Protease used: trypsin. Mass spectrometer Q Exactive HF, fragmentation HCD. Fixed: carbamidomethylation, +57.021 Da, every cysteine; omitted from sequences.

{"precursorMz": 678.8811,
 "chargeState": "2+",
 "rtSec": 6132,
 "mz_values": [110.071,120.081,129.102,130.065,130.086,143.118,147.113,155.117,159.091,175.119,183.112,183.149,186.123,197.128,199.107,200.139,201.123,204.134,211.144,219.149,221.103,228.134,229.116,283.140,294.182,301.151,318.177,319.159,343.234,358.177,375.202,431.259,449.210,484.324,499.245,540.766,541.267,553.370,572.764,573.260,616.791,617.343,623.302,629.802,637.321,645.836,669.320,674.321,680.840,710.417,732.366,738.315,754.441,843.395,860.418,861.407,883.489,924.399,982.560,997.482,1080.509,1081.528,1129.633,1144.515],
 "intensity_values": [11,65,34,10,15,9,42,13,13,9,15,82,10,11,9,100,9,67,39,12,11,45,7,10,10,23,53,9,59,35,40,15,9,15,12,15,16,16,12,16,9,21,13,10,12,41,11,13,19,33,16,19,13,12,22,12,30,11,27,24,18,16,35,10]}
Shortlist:
1. NLFVESNPIPVK (prob. 0.99)
Modified residues: none | Chemical formula: C63H101N15O18 | Calculated mass: 1355.7449 Da | Precursor error: +2.0 ppm | Cleavages seen: 7 of 11 | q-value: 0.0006
Assignments: 200.139 a2, 120.081 F immonium, 343.234 y3, 228.134 b2, 147.113 y1, 375.202 b3, 358.177 b3-NH3, 1129.633 y10, 129.102 y1-H2O, 883.489 y8, 982.560 y9, 553.370 y5, 130.086 y1-NH3, 754.441 y7